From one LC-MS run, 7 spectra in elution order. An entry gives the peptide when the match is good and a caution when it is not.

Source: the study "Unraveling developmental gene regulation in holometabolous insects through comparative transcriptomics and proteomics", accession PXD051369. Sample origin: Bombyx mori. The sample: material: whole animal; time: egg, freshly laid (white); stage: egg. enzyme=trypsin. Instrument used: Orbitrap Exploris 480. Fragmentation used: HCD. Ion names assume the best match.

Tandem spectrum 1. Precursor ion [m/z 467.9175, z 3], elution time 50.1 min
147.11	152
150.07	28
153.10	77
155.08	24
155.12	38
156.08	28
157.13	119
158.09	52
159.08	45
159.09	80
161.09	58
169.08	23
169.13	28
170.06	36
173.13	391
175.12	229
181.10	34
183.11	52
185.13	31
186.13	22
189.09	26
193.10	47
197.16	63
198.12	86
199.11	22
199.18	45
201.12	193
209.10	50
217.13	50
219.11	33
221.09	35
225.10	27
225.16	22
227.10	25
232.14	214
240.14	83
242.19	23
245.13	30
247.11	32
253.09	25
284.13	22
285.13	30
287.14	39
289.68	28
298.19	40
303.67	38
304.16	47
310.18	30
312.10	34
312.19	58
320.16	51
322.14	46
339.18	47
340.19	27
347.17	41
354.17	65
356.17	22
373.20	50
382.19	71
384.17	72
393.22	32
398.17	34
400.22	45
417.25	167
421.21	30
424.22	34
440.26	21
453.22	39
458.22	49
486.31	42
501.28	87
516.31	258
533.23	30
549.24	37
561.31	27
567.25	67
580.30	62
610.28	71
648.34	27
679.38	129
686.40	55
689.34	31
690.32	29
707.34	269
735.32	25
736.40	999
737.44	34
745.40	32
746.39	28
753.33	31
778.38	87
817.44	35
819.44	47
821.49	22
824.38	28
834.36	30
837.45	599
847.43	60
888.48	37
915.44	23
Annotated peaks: 147.11 = y1; 310.18 = y2; 424.22 = y3; 610.28 = y5; 707.34 = y6; 354.17 = y6^2; 778.38 = y7; 915.44 = y8; 458.22 = y8^2; 242.19 = b2; 486.31 = b4; 312.19 = b5^2; 689.34 = y6-H2O; 690.32 = y6-NH3; 225.16 = b2-NH3; 303.67 = b5-NH3^2
Putative peptide: KLPFHAPGENYK at M+1 (confidence 0.90)
Matched intensity: 14%
Bonds covered: 8 of 11

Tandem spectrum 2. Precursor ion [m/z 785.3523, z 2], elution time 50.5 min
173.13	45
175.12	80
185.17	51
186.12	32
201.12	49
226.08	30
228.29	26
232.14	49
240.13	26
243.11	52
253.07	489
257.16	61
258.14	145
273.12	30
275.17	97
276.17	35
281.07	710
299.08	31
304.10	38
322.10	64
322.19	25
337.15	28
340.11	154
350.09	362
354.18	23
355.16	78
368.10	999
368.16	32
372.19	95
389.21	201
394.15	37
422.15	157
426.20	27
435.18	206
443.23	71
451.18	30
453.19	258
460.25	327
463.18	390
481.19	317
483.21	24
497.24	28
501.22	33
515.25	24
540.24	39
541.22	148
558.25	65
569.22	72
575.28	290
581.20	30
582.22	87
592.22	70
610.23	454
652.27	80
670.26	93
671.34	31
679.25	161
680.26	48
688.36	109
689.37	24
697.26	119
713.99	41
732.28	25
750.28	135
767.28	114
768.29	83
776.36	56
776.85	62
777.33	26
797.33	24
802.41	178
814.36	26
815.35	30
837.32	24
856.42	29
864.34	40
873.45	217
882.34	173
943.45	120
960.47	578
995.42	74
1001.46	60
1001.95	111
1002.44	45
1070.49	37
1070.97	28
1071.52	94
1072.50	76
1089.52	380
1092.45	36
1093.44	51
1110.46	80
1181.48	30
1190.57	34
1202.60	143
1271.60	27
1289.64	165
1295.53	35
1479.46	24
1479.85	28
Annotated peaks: 275.17 = y2; 389.21 = y3; 460.25 = y4; 575.28 = y5; 688.36 = y6; 802.41 = y7; 873.45 = y8; 960.47 = y9; 1089.52 = y10; 1202.60 = y11; 1289.64 = y12; 281.07 = b2; 368.10 = b3; 481.19 = b4; 610.23 = b5; 697.26 = b6; 768.29 = b7; 882.34 = b8; 995.42 = b9; 1110.46 = b10; 1181.48 = b11; 1295.53 = b12; 257.16 = y2-H2O; 258.14 = y2-NH3; 372.19 = y3-NH3; 443.23 = y4-NH3; 558.25 = y5-NH3; 671.34 = y6-NH3; 856.42 = y8-NH3; 943.45 = y9-NH3; 1071.52 = y10-H2O; 1072.50 = y10-NH3; 1271.60 = y12-H2O; 350.09 = b3-H2O; 463.18 = b4-H2O; 592.22 = b5-H2O; 679.25 = b6-H2O; 750.28 = b7-H2O; 864.34 = b8-H2O; 1092.45 = b10-H2O; 1093.44 = b10-NH3; 253.07 = a2; 340.11 = a3; 453.19 = a4; 776.36 = parent-H2O^2; 776.85 = parent-NH3^2; 173.13 = internal-SL-CO; 201.12 = internal-SL; 243.11 = internal-NQ; 273.12 = internal-SAN
Putative peptide: C[+39.9949]HSLESANIDANQK (confidence 0.75); none of these (confidence 0.25)

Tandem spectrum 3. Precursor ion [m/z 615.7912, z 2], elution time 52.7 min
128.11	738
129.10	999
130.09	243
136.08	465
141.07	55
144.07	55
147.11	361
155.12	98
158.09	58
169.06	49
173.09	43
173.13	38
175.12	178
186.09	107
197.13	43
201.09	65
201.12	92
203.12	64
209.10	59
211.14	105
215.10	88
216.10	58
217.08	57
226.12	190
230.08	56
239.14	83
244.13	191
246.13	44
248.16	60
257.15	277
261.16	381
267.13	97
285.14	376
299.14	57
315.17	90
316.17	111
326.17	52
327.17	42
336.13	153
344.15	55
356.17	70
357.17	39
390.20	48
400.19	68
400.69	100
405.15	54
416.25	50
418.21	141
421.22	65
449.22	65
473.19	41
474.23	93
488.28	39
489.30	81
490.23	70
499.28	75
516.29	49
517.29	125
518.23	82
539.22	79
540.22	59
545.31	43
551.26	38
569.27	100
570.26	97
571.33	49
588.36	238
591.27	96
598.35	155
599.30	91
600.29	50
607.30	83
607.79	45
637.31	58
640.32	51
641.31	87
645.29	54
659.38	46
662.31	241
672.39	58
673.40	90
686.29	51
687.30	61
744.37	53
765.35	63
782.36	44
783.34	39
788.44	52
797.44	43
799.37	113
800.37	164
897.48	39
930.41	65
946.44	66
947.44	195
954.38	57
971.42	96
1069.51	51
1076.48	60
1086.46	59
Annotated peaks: 147.11 = y1; 261.16 = y2; 490.23 = y4; 591.27 = y5; 662.31 = y6; 799.37 = y7; 400.19 = y7^2; 946.44 = y8; 285.14 = b2; 569.27 = b4; 640.32 = b5; 129.10 = y1-H2O; 130.09 = y1-NH3; 244.13 = y2-NH3; 473.19 = y4-NH3; 645.29 = y6-NH3; 267.13 = b2-H2O; 551.26 = b4-H2O; 128.11 = a1; 257.15 = a2; 356.17 = internal-FHA
Putative peptide: [+42.0106]-LEFHATNDNK (confidence 0.85); none of these (confidence 0.15)
Error: +0.1 ppm
Matched intensity: 42%
Bonds covered: 7 of 9

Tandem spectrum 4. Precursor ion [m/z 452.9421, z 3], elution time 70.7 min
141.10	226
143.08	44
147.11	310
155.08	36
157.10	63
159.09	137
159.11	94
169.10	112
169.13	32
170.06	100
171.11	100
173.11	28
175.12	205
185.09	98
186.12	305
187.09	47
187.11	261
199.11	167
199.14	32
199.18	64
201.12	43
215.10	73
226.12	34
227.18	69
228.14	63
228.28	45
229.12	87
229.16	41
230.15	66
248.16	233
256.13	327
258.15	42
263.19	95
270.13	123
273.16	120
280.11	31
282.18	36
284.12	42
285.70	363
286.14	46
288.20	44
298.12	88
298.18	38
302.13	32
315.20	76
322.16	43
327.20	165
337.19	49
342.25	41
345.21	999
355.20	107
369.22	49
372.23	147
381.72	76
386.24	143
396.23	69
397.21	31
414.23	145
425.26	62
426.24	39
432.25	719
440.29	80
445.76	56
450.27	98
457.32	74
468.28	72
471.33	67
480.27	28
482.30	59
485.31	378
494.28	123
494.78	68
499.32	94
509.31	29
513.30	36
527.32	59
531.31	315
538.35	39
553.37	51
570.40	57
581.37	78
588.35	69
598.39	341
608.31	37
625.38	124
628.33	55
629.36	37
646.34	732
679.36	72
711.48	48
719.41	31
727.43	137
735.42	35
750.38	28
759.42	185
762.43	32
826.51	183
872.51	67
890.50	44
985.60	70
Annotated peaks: 147.11 = y1; 248.16 = y2; 345.21 = y3; 173.11 = y3^2; 432.25 = y4; 531.31 = y5; 646.34 = y6; 759.42 = y7; 872.51 = y8; 985.60 = y9; 187.11 = b2; 372.23 = b3; 485.31 = b4; 598.39 = b5; 711.48 = b6; 826.51 = b7; 230.15 = y2-H2O; 327.20 = y3-H2O; 414.23 = y4-H2O; 628.33 = y6-H2O; 169.10 = b2-H2O; 355.20 = b3-NH3; 468.28 = b4-NH3; 581.37 = b5-NH3; 159.11 = a2; 457.32 = a4; 570.40 = a5; 157.10 = internal-SP-CO; 171.11 = internal-PT-CO; 185.09 = internal-SP; 199.11 = internal-PT; 199.18 = internal-LL-CO; 201.12 = internal-LD-CO; 215.10 = internal-DV; 227.18 = internal-LL; 229.12 = internal-LD; 273.16 = internal-SK[+57.0215]; 284.12 = internal-DVS-H2O; 286.14 = internal-SPT; 302.13 = internal-DVS; 386.24 = internal-SK[+57.0215]L; 499.32 = internal-SK[+57.0215]LL
Putative peptide: VSK[+57.0215]LLLDVSPTK (confidence 0.45); [+57.0215]-VSKLLLDVSPTK (confidence 0.30); none of these (confidence 0.25)

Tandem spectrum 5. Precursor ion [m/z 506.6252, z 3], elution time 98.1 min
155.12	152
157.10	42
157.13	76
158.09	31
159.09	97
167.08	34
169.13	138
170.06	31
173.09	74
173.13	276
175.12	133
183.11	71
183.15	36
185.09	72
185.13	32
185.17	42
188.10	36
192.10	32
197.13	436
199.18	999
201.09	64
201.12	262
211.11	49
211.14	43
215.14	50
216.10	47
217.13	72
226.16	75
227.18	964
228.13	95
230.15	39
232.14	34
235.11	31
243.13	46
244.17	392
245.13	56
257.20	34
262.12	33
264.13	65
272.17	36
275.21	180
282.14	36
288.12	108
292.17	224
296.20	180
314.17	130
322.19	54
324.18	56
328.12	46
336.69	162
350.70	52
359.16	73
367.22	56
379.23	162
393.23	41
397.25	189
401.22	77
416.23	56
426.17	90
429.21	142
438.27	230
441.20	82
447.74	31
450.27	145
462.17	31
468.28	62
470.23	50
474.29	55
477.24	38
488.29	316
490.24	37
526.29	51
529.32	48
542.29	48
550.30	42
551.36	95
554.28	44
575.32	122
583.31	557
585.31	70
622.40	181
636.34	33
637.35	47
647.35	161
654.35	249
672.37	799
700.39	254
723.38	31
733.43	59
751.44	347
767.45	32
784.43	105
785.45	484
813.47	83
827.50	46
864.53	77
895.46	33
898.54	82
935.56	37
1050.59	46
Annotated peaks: 275.21 = y2; 438.27 = y3; 551.36 = y4; 622.40 = y5; 751.44 = y6; 935.56 = y8; 1050.59 = y9; 197.13 = b2; 296.20 = b3; 397.25 = b4; 468.28 = b5; 583.31 = b6; 654.35 = b7; 257.20 = y2-H2O; 733.43 = y6-H2O; 367.22 = y6-H2O^2; 379.23 = b4-H2O; 450.27 = b5-H2O; 169.13 = a2; 288.12 = internal-TAD; 314.17 = internal-AIE; 477.24 = internal-EAIY
Putative peptide: [+26.0157]-LGVTADAIEAIYKK (confidence 0.90)
Error: +2.4 ppm
Matched intensity: 29%
Bonds covered: 11 of 13

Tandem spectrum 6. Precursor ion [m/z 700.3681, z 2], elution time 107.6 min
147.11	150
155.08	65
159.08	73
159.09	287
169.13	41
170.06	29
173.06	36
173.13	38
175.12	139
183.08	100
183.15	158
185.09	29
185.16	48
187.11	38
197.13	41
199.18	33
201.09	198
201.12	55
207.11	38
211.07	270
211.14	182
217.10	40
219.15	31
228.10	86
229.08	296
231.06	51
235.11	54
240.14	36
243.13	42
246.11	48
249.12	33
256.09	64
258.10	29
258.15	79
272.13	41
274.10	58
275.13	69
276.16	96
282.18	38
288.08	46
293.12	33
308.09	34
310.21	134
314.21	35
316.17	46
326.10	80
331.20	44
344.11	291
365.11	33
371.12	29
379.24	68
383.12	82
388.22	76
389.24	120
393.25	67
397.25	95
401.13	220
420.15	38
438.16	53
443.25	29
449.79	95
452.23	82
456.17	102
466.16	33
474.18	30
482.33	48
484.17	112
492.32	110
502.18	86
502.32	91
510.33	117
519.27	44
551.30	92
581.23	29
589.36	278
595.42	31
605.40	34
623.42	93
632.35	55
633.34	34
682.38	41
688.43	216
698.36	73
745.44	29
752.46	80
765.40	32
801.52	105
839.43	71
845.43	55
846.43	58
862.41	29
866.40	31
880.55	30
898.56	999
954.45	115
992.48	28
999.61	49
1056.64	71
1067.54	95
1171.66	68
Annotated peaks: 147.11 = y1; 276.16 = y2; 389.24 = y3; 502.32 = y4; 589.36 = y5; 688.43 = y6; 898.56 = y8; 449.79 = y8^2; 999.61 = y9; 1056.64 = y10; 1171.66 = y11; 229.08 = b2; 344.11 = b3; 401.13 = b4; 502.18 = b5; 258.15 = y2-H2O; 880.55 = y8-H2O; 211.07 = b2-H2O; 326.10 = b3-H2O; 383.12 = b4-H2O; 484.17 = b5-H2O; 201.09 = a2; 474.18 = a5; 159.08 = internal-GT; 173.06 = internal-DG; 173.13 = internal-SL-CO; 183.15 = internal-PL-CO; 187.11 = internal-VS; 201.12 = internal-SL; 211.14 = internal-PL; 231.06 = internal-DD; 243.13 = internal-LE; 256.09 = internal-DGT-H2O; 274.10 = internal-DGT; 288.08 = internal-DDG; 310.21 = internal-PLV; 314.21 = internal-SLL; 397.25 = internal-PLVS; 443.25 = internal-SLLE; 510.33 = internal-PLVSL; 623.42 = internal-PLVSLL
Putative peptide: [+42.0106]-ADDGTPLVSLLEK (confidence 0.85); none of these (confidence 0.15)
Error: -1.8 ppm
Matched intensity: 61%
Bonds covered: 10 of 12

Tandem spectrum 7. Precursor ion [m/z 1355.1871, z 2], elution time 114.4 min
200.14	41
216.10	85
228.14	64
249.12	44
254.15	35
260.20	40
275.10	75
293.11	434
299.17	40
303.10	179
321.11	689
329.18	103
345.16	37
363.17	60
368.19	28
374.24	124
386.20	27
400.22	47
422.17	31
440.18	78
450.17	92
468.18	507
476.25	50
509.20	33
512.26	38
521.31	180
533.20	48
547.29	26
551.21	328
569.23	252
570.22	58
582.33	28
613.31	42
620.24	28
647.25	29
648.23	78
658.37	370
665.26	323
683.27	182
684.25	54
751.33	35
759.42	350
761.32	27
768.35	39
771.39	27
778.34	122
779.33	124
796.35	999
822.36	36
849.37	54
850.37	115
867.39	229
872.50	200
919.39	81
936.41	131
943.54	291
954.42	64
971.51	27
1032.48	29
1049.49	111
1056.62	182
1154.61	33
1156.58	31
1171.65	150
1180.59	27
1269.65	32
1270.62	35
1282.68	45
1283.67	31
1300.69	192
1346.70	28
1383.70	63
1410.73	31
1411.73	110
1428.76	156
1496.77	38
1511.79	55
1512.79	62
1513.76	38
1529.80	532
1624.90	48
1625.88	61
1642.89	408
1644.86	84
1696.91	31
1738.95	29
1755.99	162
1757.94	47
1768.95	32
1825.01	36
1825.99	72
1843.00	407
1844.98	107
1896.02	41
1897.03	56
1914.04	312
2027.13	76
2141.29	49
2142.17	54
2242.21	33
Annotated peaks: 260.20 = y2; 374.24 = y3; 521.31 = y4; 658.37 = y5; 759.42 = y6; 872.50 = y7; 943.54 = y8; 1056.62 = y9; 1171.65 = y10; 1300.69 = y11; 1428.76 = y12; 1529.80 = y13; 1642.89 = y14; 1843.00 = y16; 1914.04 = y17; 2027.13 = y18; 2242.21 = y20; 321.11 = b2; 468.18 = b3; 569.23 = b4; 683.27 = b5; 796.35 = b6; 867.39 = b7; 954.42 = b8; 1180.59 = b10; 1154.61 = y10-NH3; 1282.68 = y11-H2O; 1283.67 = y11-NH3; 1410.73 = y12-H2O; 1411.73 = y12-NH3; 1511.79 = y13-H2O; 1738.95 = y15-NH3; 1825.99 = y16-NH3; 1896.02 = y17-H2O; 303.10 = b2-H2O; 450.17 = b3-H2O; 551.21 = b4-H2O; 665.26 = b5-H2O; 778.34 = b6-H2O; 779.33 = b6-NH3; 849.37 = b7-H2O; 850.37 = b7-NH3; 936.41 = b8-H2O; 1049.49 = b9-H2O; 293.11 = a2; 440.18 = a3; 200.14 = internal-NL-CO; 216.10 = internal-TN; 228.14 = internal-NL; 249.12 = internal-FT; 299.17 = internal-NLA; 329.18 = internal-TNL; 345.16 = internal-FTN-H2O; 363.17 = internal-FTN; 400.22 = internal-TNLA; 476.25 = internal-FTNL; 512.26 = internal-HFNL; 1512.79 = y13-H2O+i; 1897.03 = y17-H2O+i
Putative peptide: [+42.0106]-DYFTNLASLLTQEDIALTHFNLK (confidence 0.85); none of these (confidence 0.15)
Error: -3.7 ppm
Matched intensity: 84%
Bonds covered: 20 of 22